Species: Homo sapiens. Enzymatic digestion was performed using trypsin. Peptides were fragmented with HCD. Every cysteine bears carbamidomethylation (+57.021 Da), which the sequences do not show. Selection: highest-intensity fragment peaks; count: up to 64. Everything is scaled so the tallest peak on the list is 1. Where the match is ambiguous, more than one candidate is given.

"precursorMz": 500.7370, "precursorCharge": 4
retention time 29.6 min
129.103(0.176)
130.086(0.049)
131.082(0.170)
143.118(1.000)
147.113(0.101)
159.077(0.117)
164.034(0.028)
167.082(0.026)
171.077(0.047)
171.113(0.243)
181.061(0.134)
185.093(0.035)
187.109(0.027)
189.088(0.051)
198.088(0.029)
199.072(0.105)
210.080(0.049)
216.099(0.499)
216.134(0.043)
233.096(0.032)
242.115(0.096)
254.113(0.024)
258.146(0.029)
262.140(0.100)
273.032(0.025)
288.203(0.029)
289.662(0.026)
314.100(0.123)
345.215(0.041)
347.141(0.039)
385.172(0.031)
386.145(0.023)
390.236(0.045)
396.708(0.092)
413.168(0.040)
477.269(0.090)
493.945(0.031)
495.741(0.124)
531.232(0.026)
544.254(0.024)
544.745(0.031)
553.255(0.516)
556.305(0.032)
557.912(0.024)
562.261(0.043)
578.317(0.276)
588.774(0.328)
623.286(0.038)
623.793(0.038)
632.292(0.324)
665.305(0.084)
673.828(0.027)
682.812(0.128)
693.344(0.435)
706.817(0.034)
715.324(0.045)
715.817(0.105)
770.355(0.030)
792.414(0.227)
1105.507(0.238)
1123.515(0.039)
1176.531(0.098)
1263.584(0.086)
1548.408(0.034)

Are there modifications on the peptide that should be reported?
Modifications to report: none.

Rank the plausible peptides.
* GLSQMTTSADTDVDTSKDK, almost certain, 99%

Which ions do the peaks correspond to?
129.103 = y1-H2O, 130.086 = y1-NH3, 131.082 = SA-CO internal, 143.118 = a2, 147.113 = y1, 159.077 = SA internal, 171.077 = TS-H2O internal, 171.113 = b2, 187.109 = y3-NH3^2+, 189.088 = TS internal, 198.088 = SQ-H2O internal, 216.099 = SQ internal, 216.134 = SK internal, 233.096 = MT internal, 258.146 = b3, 262.140 = y2, 289.662 = y5^2+, 347.141 = SQM internal, 390.236 = y3, 396.708 = y7^2+, 477.269 = y4, 495.741 = y9-H2O^2+, 553.255 = y10-H2O^2+, 562.261 = y10^2+, 578.317 = y5, 588.774 = y11-H2O^2+, 632.292 = y12-H2O^2+, 682.812 = y13-H2O^2+, 693.344 = y6, 792.414 = y7, 1105.507 = y10-H2O, 1123.515 = y10, 1176.531 = y11-H2O, 1263.584 = y12-H2O